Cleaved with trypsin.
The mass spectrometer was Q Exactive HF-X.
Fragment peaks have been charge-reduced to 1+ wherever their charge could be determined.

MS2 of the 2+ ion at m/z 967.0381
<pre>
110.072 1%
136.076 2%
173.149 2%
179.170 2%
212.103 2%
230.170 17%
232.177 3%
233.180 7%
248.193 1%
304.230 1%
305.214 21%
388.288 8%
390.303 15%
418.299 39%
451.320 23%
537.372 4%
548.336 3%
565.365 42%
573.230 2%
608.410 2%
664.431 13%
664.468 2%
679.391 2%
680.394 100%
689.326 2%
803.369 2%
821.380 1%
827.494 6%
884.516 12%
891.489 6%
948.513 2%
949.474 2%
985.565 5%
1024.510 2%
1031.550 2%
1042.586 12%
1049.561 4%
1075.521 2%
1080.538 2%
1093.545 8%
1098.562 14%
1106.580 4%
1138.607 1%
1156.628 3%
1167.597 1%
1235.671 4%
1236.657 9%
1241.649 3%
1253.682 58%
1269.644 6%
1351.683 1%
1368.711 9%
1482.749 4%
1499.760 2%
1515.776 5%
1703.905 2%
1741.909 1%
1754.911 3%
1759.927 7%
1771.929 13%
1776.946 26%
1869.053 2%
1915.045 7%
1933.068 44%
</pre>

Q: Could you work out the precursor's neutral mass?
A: 1932.062 Da, which is the difference m/z − 1.00728 multiplied by 2.

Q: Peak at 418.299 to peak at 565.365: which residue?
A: A difference of 147.066 is observed; it matches phenylalanine (F), residue mass 147.068.

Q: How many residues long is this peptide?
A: Length: 12 residues.

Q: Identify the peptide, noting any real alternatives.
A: {"[TMTpro]-LFDPNGTGYVNK[TMTpro]": "near certain, 99%"}

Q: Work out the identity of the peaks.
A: imm(Y) = 136.076 | PN internal = 212.103 | cleaved tag = 305.214 | a(1) = 390.303 | b(1) = 418.299 | y(1) = 451.320 | a(2) = 537.372 | y(2)-17 = 548.336 | b(2) = 565.365 | y(3) = 664.431 | b(3) = 680.394 | y(4) = 827.494 | y(5) = 884.516 | b(5) = 891.489 | b(6) = 948.513 | y(6) = 985.565 | b(7)-18 = 1031.550 | y(7) = 1042.586 | b(7) = 1049.561 | b(8) = 1106.580 | y(8)-18 = 1138.607 | y(8) = 1156.628 | y(9)-18 = 1235.671 | y(9)-17 = 1236.657 | a(9) = 1241.649 | y(9) = 1253.682 | b(9) = 1269.644 | b(10)-17 = 1351.683 | b(10) = 1368.711 | b(11) = 1482.749 | y(11) = 1515.776 | prec = 1933.068